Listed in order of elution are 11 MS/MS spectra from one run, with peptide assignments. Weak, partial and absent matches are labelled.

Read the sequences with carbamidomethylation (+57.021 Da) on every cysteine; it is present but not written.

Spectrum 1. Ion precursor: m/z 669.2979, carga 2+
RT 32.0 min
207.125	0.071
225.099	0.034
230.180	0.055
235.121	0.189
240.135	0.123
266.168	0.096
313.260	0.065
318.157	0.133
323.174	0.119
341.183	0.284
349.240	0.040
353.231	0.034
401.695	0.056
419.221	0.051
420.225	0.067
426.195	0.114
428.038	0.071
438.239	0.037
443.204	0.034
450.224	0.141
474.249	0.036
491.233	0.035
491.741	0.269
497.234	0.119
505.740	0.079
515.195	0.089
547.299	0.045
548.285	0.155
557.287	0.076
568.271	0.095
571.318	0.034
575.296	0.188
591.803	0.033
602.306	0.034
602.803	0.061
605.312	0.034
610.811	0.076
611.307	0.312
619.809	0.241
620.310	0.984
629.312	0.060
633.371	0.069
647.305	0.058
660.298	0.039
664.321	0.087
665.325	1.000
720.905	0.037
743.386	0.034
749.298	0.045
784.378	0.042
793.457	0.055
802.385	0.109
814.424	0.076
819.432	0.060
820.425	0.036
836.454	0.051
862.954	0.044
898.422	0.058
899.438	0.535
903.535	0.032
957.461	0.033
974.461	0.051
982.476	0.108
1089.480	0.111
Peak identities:
ion	m/z
y6	665.33
prec-H3PO4++	620.31
y8	899.44
b4-H3PO4	341.18
y9-H3PO4++	491.74
int(PH)	235.12
b6-H3PO4	575.30
y10-H3PO4++	548.29
y8++	450.22
b3-H2O	240.14
y4	497.23
y3	426.20
b11-H3PO4	1089.48
y7	802.39
y9-H3PO4	982.48
y2	266.17
y5	568.27
int(PAACD)	515.20
b9-H3PO4	814.42
int(PH-CO)	207.13
y7++	401.70
b10-H3PO4	974.46
y7-H2O	784.38
prec-H2O++	660.30
b5-H3PO4	438.24
int(PHPAA)	474.25
b8-H3PO4	743.39
y11-H3PO4++	591.80
Shortlist:
1. GSLT[+79.9663]PHPAACDK[+4.0251] - 98%
Precursor mass error: +2.1 ppm
Bonds covered: 7 of 11
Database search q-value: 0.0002
Protein: Peregrin (BRPF1, P55201)
Residues: 843-854
Species: Homo sapiens
Measured neutral mass: 1336.581 Da
Residues whose order the peaks leave open: G1-T4, D11-K12

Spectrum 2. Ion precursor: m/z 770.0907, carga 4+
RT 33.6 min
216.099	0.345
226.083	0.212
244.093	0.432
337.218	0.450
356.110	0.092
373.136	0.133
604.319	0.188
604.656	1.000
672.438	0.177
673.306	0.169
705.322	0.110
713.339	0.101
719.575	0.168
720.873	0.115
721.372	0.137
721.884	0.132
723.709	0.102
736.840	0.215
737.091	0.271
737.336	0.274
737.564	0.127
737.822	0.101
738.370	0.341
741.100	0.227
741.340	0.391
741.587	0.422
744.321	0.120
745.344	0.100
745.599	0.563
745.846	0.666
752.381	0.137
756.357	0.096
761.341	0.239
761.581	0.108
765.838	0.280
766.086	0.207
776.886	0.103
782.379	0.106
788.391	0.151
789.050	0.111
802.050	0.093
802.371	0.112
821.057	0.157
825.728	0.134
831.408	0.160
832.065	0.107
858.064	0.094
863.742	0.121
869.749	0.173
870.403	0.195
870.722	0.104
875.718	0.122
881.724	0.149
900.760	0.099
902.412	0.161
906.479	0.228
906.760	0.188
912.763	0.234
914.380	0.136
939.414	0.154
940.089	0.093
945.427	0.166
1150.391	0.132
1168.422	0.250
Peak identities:
ion	m/z
y15+++	604.66
prec-H3PO4++++ 13C	745.85
prec-H3PO4++++	745.60
y2	337.22
b2	244.09
a2	216.10
prec-NH3++++	765.84
b11-H3PO4	1168.42
y15++	906.48
b2-H2O	226.08
prec-NH3++++ 13C	766.09
y24+++	945.43
y23+++	902.41
y21+++	821.06
b24+++	914.38
b3	373.14
y13++	776.89
y19+++	756.36
y20+++	802.05
b3-NH3	356.11
Shortlist:
1. NEEDEGHSNSS[+79.9663]PR[+6.0201]HSEAATAQR[+6.0201]EEWK[+4.0251] - 50%
2. NEEDEGHS[+79.9663]NSSPR[+6.0201]HSEAATAQR[+6.0201]EEWK[+4.0251] - 10%
3. NEEDEGHSNS[+79.9663]SPR[+6.0201]HSEAATAQR[+6.0201]EEWK[+4.0251] - 10%
Measured neutral mass: 3076.334 Da

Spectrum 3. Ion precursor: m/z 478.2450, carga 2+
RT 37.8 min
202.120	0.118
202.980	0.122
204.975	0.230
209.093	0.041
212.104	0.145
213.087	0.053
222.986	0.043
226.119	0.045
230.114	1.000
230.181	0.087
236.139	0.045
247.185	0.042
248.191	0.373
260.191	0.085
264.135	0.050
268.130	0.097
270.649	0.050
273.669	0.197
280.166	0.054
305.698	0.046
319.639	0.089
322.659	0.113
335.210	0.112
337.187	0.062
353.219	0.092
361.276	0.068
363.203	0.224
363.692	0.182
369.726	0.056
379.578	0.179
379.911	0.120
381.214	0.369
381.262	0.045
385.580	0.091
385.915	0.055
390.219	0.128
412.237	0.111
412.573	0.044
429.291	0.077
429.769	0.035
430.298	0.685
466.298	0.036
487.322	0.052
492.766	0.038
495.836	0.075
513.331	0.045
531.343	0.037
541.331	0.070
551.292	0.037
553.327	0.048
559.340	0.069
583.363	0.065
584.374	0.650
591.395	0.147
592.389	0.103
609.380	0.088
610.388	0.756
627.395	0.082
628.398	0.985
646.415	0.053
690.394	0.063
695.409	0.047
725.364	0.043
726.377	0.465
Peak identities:
ion	m/z
b2	230.11
y6-H3PO4	628.40
y4-H3PO4	430.30
y6	726.38
y2	248.19
y6++	363.69
b2-H2O	212.10
a2	202.12
y2-H2O	230.18
y3	361.28
b2-NH3	213.09
int(QP)	226.12
y5-H3PO4	531.34
Shortlist:
1. TQPTS[+79.9663]LPK[+4.0251] - 90%
2. TQPT[+79.9663]SLPK[+4.0251] - 5%
Precursor mass error: +3.1 ppm
Bonds covered: 3 of 7
Protein: Microtubule-associated protein 4 (MAP4, P27816)
Residues: 719-726
Species: Homo sapiens
Measured neutral mass: 954.475 Da
Residues whose order the peaks leave open: T1-Q2, P3-S5, P7-K8

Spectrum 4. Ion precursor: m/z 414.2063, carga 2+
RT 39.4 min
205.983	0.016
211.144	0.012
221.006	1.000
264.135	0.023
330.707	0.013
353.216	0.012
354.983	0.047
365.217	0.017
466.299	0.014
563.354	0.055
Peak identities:
ion	m/z
y5	563.35
b3-H3PO4	264.14
prec-H3PO4++	365.22
y4	466.30
y6++	330.71
y3	353.22
Shortlist:
1. S[+79.9663]PPLMAK[+4.0251] - 90%
Precursor mass error: +2.2 ppm
Bonds covered: 4 of 6
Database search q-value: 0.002
Protein: DENN domain-containing protein 4C (DENND4C, Q5VZ89)
Residues: 741-747
Species: Homo sapiens
Measured neutral mass: 826.398 Da
Residues whose order the peaks leave open: M5-K7

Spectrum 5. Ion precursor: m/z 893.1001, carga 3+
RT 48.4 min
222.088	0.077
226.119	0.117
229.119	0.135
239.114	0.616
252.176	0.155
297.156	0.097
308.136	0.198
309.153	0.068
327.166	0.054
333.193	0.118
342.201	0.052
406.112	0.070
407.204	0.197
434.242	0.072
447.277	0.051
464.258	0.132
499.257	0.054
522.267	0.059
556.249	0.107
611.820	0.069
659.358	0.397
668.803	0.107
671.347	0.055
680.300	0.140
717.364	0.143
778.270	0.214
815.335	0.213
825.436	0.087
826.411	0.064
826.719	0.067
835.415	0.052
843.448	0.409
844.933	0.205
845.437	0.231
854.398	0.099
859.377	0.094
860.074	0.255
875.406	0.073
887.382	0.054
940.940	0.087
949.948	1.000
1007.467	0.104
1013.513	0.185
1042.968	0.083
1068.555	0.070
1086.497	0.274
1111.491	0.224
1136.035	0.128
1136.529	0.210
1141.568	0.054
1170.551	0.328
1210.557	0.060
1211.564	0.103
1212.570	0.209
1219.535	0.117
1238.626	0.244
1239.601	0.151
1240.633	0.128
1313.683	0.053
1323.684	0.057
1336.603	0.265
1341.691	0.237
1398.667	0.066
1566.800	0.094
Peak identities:
ion	m/z
b9	843.45
b7	659.36
y13	1336.60
y27+++	860.07
y13-H3PO4	1238.63
b15	1341.69
y10	1111.49
y7	815.34
y10-H3PO4	1013.51
y2	252.18
y7-H3PO4	717.36
y4	464.26
b14	1240.63
int(GAP)	226.12
y10++	556.25
y13++	668.80
int(PAQ)	297.16
b18	1566.80
b9-H2O	825.44
b12	1068.56
b14-H2O++	611.82
b9-NH3	826.41
int(PGAPAQ)	522.27
b15-H2O	1323.68
b15++	671.35
b11++	499.26
int(PGAT)	327.17
y12-H3PO4	1141.57
b5	447.28
Shortlist:
1. VR[+6.0201]GGAPDPSPGATATPGAPAQPSS[+79.9663]PDAR[+6.0201] - 75%
2. VR[+6.0201]GGAPDPSPGATATPGAPAQPS[+79.9663]SPDAR[+6.0201] - 15%
Protein: Zinc finger and BTB domain-containing protein 7A (ZBTB7A, O95365)
Residues: 503-530
Species: Homo sapiens
Measured neutral mass: 2676.278 Da

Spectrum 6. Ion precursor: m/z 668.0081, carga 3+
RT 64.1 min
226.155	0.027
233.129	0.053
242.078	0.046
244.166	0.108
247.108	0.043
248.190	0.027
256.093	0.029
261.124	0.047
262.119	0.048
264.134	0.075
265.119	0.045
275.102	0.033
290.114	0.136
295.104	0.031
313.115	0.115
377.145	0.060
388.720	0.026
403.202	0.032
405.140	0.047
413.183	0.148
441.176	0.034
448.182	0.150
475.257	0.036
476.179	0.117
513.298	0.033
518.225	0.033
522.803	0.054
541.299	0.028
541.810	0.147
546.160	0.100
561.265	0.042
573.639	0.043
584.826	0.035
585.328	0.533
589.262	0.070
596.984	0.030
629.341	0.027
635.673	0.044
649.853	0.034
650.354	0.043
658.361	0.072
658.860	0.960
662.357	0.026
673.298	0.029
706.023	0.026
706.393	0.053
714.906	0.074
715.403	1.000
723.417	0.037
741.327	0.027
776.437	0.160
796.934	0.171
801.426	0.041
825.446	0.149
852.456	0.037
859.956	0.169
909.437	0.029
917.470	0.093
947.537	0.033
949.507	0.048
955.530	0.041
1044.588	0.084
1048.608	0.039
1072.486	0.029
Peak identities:
ion	m/z
y6-NH3	706.39
y8	949.51
b8-H3PO4	955.53
y7	852.46
y6	723.42
y8++	475.26
b5	662.36
Shortlist:
1. ELQR[+6.0201]EPLT[+79.9663]PEEVQSVR[+6.0201] - 50%
Measured neutral mass: 2001.002 Da

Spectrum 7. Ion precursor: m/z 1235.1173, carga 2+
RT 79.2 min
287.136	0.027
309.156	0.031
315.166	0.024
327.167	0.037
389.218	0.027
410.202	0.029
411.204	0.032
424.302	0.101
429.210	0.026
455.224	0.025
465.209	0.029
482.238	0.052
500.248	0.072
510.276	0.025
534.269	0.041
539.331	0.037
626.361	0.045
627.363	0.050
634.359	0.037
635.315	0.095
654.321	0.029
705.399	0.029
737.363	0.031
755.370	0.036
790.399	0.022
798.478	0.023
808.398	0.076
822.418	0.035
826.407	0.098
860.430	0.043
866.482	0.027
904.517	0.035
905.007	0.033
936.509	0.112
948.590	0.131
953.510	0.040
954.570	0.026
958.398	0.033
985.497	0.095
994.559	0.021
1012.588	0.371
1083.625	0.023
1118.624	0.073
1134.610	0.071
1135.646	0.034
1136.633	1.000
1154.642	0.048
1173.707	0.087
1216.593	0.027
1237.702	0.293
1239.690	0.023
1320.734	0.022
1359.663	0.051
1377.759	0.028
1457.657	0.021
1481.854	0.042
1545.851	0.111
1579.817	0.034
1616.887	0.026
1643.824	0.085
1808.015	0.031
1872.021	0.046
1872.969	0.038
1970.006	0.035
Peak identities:
ion	m/z
y10	1012.59
y13	1237.70
y10-CH4SO	948.59
y21-H3PO4++	936.51
y17-H3PO4	1545.85
b10	826.41
y21++	985.50
y13-CH4SO	1173.71
y17	1643.82
b10-H2O	808.40
b6	500.25
b6-H2O	482.24
b17-H3PO4	1359.66
y21-H3PO4	1872.02
int(PGTA)	327.17
y6	634.36
b9	755.37
y21	1970.01
y17++	822.42
b9-H2O	737.36
y7	705.40
b8	654.32
y15-H3PO4	1377.76
int(TGQ)	287.14
y18-H3PO4	1616.89
b4	315.17
y11	1083.63
y14-H3PO4	1320.73
b17	1457.66
Shortlist:
1. AAATGQPGTAPAGT[+79.9663]PGAPPLAGM[+15.9949]AIVK - 90%
Precursor mass error: +2.7 ppm
Bonds covered: 10 of 26
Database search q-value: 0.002
Protein: Transcription intermediary factor 1-beta (TRIM28, Q13263)
Residues: 528-554
Species: Homo sapiens
Measured neutral mass: 2468.220 Da
Residues whose order the peaks leave open: A1-T4, G5-Q6, P7-G8, P11-T14, P15-G16, P18-L20, G22-K27

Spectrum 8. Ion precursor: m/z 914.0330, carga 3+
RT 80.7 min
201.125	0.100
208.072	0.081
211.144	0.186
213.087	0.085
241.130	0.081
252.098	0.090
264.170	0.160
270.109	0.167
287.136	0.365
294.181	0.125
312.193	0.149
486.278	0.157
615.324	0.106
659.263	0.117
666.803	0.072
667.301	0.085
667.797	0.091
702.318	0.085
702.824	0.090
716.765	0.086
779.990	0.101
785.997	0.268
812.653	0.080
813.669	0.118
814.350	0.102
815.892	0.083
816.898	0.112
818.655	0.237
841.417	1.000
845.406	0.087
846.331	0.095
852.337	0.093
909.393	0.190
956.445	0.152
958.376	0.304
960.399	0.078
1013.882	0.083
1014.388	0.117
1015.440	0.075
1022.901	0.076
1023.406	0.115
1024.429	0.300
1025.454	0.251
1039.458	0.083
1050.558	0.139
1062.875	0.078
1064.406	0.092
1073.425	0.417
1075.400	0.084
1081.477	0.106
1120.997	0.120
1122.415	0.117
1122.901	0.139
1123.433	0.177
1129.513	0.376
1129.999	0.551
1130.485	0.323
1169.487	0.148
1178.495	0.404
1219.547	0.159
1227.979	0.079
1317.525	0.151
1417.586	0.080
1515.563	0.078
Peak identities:
ion	m/z
y7	841.42
y19-H3PO4++	1073.43
y21-H3PO4++	1178.50
b3	287.14
y17-H3PO4++	958.38
y9-H3PO4	1025.45
y21+++	818.66
int(PL)	211.14
y9	1123.43
b3-NH3	270.11
y11-H3PO4	1219.55
y4	486.28
y8	956.45
y11	1317.53
int(TPL)	312.19
int(TPL-H2O)	294.18
y11++	659.26
b19-H3PO4++	1014.39
y19++	1122.42
y18-H3PO4++ 13C	1023.41
y5	615.32
y22+++	852.34
y12-H3PO4++	667.80
int(DP)	213.09
y18-H2O++	1062.88
y18-H3PO4++	1022.90
Shortlist:
1. GQTPLTEGS[+79.9663]EDLDGHS[+79.9663]DPEESFAR[+6.0201] - 90%
Precursor mass error: +3.3 ppm
Bonds covered: 9 of 23
Protein: Reticulophagy regulator 3 (RETREG3, Q86VR2)
Residues: 305-328
Species: Homo sapiens
Measured neutral mass: 2739.077 Da
Residues whose order the peaks leave open: G1-Q2, P4-L5, T6-D13, G14-H15, P18-E19, S21-R24

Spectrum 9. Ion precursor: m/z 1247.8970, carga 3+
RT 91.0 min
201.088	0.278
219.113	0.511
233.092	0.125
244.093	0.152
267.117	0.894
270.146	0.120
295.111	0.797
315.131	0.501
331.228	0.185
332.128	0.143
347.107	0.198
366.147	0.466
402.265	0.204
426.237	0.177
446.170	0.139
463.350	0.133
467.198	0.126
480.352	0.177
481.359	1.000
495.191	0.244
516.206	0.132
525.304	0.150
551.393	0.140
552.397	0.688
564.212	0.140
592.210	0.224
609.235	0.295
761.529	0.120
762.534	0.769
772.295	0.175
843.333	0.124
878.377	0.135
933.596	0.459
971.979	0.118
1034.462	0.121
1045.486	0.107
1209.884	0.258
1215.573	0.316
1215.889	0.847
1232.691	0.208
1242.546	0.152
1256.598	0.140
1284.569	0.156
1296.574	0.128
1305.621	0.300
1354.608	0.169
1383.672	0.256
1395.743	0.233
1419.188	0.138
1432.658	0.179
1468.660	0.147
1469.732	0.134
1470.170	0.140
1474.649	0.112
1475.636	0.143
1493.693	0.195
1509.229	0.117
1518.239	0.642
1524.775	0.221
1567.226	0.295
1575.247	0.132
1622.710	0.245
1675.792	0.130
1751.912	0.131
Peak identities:
ion	m/z
y4	481.36
a2	267.12
b2	295.11
y7	762.53
y5	552.40
y28-H3PO4++	1518.24
int(AEN)	315.13
b3	366.15
y9	933.60
y23-H3PO4++	1305.62
b5	609.24
y28++	1567.23
int(AE)	201.09
y25-H3PO4++	1383.67
b4	495.19
y13-H3PO4	1395.74
b5-NH3	592.21
y14-H3PO4	1524.78
int(APTK[+4.0251])	402.27
int(PTK[+4.0251])	331.23
y25++	1432.66
int(PTAGV)	426.24
y23++	1354.61
int(EN)	244.09
int(PTAGVV)	525.30
int(MAE)	332.13
int(MAEN)	446.17
y26-H3PO4++	1419.19
b8	878.38
y4-H2O	463.35
y29-H3PO4++	1575.25
y16-H3PO4	1751.91
a4	467.20
b10	1034.46
int(PTA)	270.15
Shortlist:
1. YMAENPTAGVVQEEEEDNLEYDS[+79.9663]DGNPIAPTK[+4.0251]K[+4.0251] - 99%
Precursor mass error: +4.4 ppm
Bonds covered: 10 of 32
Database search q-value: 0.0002
Protein: ATP-dependent RNA helicase DDX42 (DDX42, Q86XP3)
Residues: 163-195
Species: Homo sapiens
Measured neutral mass: 3740.669 Da
Residues whose order the peaks leave open: Y1-M2, P6-A8, G9-V10, V11-D24, G25-N26, P27-I28, P30-K33

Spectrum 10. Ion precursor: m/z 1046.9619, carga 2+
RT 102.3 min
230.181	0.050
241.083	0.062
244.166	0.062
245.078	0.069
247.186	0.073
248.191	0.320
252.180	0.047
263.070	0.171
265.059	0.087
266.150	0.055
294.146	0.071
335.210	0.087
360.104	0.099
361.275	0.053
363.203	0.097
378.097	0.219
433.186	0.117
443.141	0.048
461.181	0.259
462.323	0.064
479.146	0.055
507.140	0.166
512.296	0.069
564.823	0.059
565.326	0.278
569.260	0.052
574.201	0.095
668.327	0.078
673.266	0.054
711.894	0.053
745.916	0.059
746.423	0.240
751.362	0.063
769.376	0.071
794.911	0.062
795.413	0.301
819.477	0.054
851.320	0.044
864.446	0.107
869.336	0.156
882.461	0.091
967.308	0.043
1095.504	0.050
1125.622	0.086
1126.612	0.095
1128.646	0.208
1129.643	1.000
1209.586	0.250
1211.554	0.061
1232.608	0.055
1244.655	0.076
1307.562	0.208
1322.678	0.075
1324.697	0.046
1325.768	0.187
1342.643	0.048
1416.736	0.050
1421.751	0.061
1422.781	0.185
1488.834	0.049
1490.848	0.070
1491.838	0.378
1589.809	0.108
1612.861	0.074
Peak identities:
ion	m/z
y11-H3PO4	1209.59
y11	1307.56
b3	360.10
b5	574.20
y12-H3PO4	1322.68
b2	245.08
y4	512.30
y13-H2O++	751.36
y13-H3PO4	1421.75
b6	673.27
Shortlist:
1. DEDVDVLPSTVEDS[+79.9663]PFSR[+6.0201] - 70%
2. DEDVDVLPST[+79.9663]VEDSPFSR[+6.0201] - 5%
3. DEDVDVLPS[+79.9663]TVEDSPFSR[+6.0201] - 5%
Measured neutral mass: 2091.909 Da

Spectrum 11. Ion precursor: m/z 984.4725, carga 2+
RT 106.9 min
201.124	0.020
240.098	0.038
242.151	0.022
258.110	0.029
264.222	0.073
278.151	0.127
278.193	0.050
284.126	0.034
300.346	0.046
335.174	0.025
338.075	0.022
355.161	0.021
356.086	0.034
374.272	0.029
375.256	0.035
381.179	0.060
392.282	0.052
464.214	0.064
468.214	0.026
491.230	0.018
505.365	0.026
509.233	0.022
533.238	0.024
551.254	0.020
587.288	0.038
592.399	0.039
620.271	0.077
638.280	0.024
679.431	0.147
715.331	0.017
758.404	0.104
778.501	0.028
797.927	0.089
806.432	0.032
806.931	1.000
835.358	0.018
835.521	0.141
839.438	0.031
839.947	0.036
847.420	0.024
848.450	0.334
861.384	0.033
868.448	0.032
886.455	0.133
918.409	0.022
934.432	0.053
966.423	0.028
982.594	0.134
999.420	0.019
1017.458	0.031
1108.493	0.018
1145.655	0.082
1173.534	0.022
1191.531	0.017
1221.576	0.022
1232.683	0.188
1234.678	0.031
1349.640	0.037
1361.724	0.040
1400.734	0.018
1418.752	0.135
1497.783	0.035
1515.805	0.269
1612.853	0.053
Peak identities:
ion	m/z
y15++	806.93
y16-H3PO4++	848.45
y14	1515.81
y11	1232.68
y6	679.43
y8	835.52
y13	1418.75
y9	982.59
y14++	758.40
y15-H2O++	797.93
y10	1145.66
y2	264.22
int(PPGE)	381.18
y15	1612.85
y3	392.28
y12	1361.72
y5	592.40
y3-NH3	375.26
y14-H2O	1497.78
int(PGE)	284.13
b3	356.09
y3-H2O	374.27
b3-H3PO4	258.11
y7	778.50
int(PPGES)	468.21
y4	505.37
b7-H3PO4	638.28
b3-H2O	338.08
b6-H3PO4	509.23
int(LQ)	242.15
b4-H3PO4	355.16
int(SL)	201.12
y13-H2O	1400.73
b12-H3PO4	1191.53
Shortlist:
1. SST[+79.9663]PPGESYFGVSSLQLK[+4.0251] - 65%
2. S[+79.9663]STPPGESYFGVSSLQLK[+4.0251] - 20%
3. SS[+79.9663]TPPGESYFGVSSLQLK[+4.0251] - 15%
Protein: Serine/arginine repetitive matrix protein 2 (SRRM2, Q9UQ35)
Residues: 1041-1058
Species: Homo sapiens
Measured neutral mass: 1966.930 Da

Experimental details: The biological source of the sample is Homo sapiens. The sample: strain: Jurkat (CD22BBz CAR clone) co-incubated with NALM6; material: cells; time: 15 min co-incubation; extract: phosphopeptides (TiO2 and Fe-NTA enrichment); fraction: high pH fraction 11. Digested with trypsin. Instrument used: Q Exactive HF-X. Fragmentation used: HCD.